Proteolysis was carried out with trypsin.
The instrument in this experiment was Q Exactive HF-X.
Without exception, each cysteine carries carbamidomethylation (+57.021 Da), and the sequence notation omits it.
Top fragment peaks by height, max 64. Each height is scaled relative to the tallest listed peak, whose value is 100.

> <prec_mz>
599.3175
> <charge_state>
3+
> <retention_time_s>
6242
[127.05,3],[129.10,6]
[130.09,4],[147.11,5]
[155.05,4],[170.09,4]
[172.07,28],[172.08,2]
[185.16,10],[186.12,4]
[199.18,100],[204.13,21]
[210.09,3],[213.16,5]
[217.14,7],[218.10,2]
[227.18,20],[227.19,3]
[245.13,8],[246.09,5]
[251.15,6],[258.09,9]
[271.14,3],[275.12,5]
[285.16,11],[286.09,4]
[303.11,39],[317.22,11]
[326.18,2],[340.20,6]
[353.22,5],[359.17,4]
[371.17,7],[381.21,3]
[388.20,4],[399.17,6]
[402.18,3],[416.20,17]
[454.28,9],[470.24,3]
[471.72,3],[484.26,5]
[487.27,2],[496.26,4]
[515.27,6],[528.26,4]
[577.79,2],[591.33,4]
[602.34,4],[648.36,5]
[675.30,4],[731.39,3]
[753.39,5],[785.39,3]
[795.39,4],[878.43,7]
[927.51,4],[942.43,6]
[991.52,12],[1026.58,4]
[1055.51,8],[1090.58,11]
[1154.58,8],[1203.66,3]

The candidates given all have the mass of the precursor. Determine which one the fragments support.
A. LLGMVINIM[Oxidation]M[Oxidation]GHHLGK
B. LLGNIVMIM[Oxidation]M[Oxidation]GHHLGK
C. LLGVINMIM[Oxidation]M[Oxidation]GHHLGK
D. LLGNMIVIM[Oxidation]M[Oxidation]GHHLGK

Candidate D, LLGNMIVIM[Oxidation]M[Oxidation]GHHLGK.

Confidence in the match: very strong
Assignments: {"y1-H2O": 129.10, "y1-NH3": 130.09, "y1": 147.11, "internal-GN": 172.07, "internal-IV-CO": 185.16, "y2-H2O": 186.12, "a2": 199.18, "y2": 204.13, "internal-IV": 213.16, "internal-MI-CO": 217.14, "internal-NM-CO": 218.10, "b2": 227.18, "internal-MI": 245.13, "internal-NM": 246.09, "internal-HL": 251.15, "internal-LGN": 285.16, "internal-GNM": 303.11, "y3": 317.22, "internal-NMI": 359.17, "b4-NH3": 381.21, "internal-LGNM": 416.20, "y4": 454.28, "y8^2": 471.72, "y9-CH4SO^2": 496.26, "y9^2": 528.26, "y10^2": 577.79, "y5": 591.33, "y6": 648.36, "y7-CH4SO": 731.39, "y14-CH4SO^2": 753.39, "y14^2": 785.39, "y7": 795.39, "y8-CH4SO": 878.43, "y8": 942.43, "y9-CH4SO": 991.52, "y9": 1055.51, "y10-CH4SO": 1090.58, "y10": 1154.58, "y11-CH4SO": 1203.66}